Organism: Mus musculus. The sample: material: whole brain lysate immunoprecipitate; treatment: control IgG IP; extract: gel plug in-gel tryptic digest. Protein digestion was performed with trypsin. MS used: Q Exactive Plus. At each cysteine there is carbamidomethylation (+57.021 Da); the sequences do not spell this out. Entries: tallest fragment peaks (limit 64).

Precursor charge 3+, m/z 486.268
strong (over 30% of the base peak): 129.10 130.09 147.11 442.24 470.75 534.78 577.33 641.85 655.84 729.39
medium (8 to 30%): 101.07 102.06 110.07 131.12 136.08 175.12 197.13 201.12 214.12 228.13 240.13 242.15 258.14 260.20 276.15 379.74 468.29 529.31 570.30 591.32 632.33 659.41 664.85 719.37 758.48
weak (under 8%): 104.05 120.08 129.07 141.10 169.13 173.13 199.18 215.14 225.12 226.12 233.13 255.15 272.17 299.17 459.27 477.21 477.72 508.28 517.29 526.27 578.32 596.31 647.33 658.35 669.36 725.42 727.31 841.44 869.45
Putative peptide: RVADQVRDQLEK [confident, 99%]
Chemical formula: C60H105N21O21
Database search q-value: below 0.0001
Taxon: Mus musculus
Peak assignments: {"101.07": "Q immonium", "102.06": "E immonium", "120.08": "b2-NH3++", "129.10": "y1-H2O+", "130.09": "y1-NH3+", "147.11": "y1+", "228.13": "internal-QV", "242.15": "internal-QL", "258.14": "y2-H2O+", "276.15": "y2+", "442.24": "b4+", "470.75": "b8++", "508.28": "y8++", "517.29": "y4+", "526.27": "b9-NH3++", "534.78": "b9++", "570.30": "b5+", "591.32": "b10++", "632.33": "y5+", "641.85": "y11-H2O++", "647.33": "b11-NH3++", "655.84": "b11++", "669.36": "b6+"}